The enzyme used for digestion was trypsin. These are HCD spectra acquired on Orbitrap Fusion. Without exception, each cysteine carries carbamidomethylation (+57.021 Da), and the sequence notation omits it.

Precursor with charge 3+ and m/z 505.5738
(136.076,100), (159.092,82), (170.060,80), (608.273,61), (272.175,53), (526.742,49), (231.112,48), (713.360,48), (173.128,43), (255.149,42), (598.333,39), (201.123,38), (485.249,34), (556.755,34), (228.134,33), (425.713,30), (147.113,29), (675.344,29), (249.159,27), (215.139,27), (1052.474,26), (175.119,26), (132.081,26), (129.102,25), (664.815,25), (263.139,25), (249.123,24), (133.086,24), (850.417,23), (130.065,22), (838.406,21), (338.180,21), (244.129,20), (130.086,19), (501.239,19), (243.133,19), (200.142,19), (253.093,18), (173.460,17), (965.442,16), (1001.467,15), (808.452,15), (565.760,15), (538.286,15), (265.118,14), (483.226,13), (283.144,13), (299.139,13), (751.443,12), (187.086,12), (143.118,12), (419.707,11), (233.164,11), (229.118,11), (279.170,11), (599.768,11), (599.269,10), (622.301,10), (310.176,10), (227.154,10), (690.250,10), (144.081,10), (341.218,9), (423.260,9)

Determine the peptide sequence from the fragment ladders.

The 3+ precursor at m/z 505.5738 corresponds to a neutral mass of 1513.700 Da.

y ladder as read from the C-terminus, with water plus a proton (19.018) as the base:
y1 175.119: +156.101 = R
y2 338.180: +163.061 = Y
y3 485.249: +147.069 = F
y4 598.333: +113.084 = L/I
y5 713.360: +115.027 = D
y6 850.417: +137.057 = H
y7 965.442: +115.025 = D
y8 1052.474: +87.032 = S
MH+ exceeds the last y ion by 462.23, corresponding to an unassigned stretch

These singly charged ions give only part of the sequence: (462.23 Da)SDHDLFYR. Each L may be isoleucine.

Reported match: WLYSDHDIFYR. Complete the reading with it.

WLY accounts for the 462.23 gap (calc. 462.227).
Calculated mass 1513.699 Da; observed 1513.700 Da.

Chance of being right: 0.99
Peaks accounted for: 136.076 Y immonium | 159.092 W immonium | 175.119 y1 | 201.123 int. DI-28 | 229.118 int. DI | 253.093 int. DH | 272.175 a2 | 338.180 y2 | 425.713 y6(2+) | 483.226 y7(2+) | 485.249 y3 | 526.742 y8(2+) | 598.333 y4 | 599.269 y9-18(2+) | 599.768 y9-18(2+)+i | 608.273 y9(2+) | 664.815 y10(2+) | 713.360 y5 | 850.417 y6 | 965.442 y7 | 1052.474 y8